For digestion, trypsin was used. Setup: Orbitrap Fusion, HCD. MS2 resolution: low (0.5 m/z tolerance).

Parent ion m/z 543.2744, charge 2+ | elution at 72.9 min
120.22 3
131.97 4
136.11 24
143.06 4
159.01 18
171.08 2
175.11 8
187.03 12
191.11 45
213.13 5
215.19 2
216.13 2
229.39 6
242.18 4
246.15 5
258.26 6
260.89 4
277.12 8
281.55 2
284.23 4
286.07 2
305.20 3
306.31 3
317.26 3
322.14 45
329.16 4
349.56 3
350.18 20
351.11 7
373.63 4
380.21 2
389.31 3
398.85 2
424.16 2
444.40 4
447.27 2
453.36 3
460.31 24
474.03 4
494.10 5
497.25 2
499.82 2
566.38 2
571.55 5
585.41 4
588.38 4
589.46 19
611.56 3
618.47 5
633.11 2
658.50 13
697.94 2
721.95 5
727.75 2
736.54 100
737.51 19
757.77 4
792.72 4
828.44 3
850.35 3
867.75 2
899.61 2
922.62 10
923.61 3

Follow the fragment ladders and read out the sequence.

With m/z 543.2744 and charge 2+, the precursor has a neutral mass of 1084.534 Da.

With water plus a proton (19.018) as the starting point, the y ladder from the C-terminus reads:
y1 175.11: +156.09 = R
y2 246.15: +71.04 = A
y4 460.31: +214.16 = tentatively D + V, or L/I + T, order unknown
y5 589.46: +129.15 = E
y6 736.54: +147.08 = F
y7 922.62: +186.08 = W
Taking the last y ion from MH+ leaves 162.92 = Y

b series | from N-terminus | start H+ (1.007):
b2 350.18: +349.17 = tentatively W + Y, order unknown
b3 497.25: +147.07 = F

What the steps support is YWFE<gap 214.16>AR; they leave the rest open.

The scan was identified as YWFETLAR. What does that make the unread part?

TL weighs 214.132, for the gap of 214.16.
Total: 1084.534 Da calculated, 1084.534 Da from the precursor.

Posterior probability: 99%
Assignments:
736.54  y6
322.14  a2
460.31  y4
350.18  b2
589.46  y5
737.51  y6+i
159.01  W immonium
922.62  y7
175.11  y1
246.15  y2
120.22  F immonium
923.61  y7+i
497.25  b3